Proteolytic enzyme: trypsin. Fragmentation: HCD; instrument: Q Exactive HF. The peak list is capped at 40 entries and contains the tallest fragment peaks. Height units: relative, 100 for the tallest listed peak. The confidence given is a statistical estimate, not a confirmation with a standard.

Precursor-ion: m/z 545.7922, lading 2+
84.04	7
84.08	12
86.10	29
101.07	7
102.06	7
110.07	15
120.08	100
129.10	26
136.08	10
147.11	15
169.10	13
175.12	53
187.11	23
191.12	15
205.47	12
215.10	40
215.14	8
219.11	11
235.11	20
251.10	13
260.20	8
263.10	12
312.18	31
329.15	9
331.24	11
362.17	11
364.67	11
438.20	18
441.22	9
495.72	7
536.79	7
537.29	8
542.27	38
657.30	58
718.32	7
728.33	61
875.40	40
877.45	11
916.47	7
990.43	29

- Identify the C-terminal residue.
  Arginine, i.e. R.

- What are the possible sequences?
  1) GRDFNQVVR, very strong, 98%

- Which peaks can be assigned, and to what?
  120.08 = imm F | 175.12 = y1 | 877.45 = y7 | 329.15 = b3 | 537.29 = prec-H2O++ M+1 | 101.07 = imm Q | 718.32 = b6 | 536.79 = prec-H2O++ | 84.04 = imm Q-NH3 | 916.47 = b8

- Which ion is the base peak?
  What appears at m/z 120.08 is imm F, namely the immonium ion of phenylalanine.

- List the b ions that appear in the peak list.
  b3, b6 and b8.